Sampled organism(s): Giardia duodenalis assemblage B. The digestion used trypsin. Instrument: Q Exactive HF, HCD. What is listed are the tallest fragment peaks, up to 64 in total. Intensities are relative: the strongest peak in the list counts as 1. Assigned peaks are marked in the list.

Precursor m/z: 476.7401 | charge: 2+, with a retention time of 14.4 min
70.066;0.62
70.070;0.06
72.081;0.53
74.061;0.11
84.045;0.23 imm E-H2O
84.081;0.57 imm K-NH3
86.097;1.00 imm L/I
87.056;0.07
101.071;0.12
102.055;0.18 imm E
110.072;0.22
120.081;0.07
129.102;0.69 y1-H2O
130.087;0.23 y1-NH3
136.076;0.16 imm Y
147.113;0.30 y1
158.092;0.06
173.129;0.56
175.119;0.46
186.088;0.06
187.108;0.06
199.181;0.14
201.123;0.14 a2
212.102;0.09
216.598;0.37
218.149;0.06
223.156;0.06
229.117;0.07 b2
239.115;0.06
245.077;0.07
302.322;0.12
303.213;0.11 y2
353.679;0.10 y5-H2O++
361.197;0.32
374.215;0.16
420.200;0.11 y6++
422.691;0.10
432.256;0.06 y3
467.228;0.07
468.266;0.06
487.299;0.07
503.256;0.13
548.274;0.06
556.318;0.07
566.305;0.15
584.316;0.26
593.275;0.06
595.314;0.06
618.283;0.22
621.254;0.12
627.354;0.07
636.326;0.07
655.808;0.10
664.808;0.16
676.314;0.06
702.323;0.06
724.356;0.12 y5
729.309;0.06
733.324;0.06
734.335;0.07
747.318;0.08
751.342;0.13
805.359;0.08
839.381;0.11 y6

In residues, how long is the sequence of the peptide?
Its length is 7 residues.

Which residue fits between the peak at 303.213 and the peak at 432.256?
The spacing of 129.043 matches glutamate (E), whose residue mass is 129.043.

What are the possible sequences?
1. LDYEERK - 0.95
Probably co-isolated: VSRPGSPEDEAQR, charge 3, m/z 476.57; its peaks: y1 175.119, b2 187.108, y3 374.215, y4 503.256, b6 584.316, y5 618.283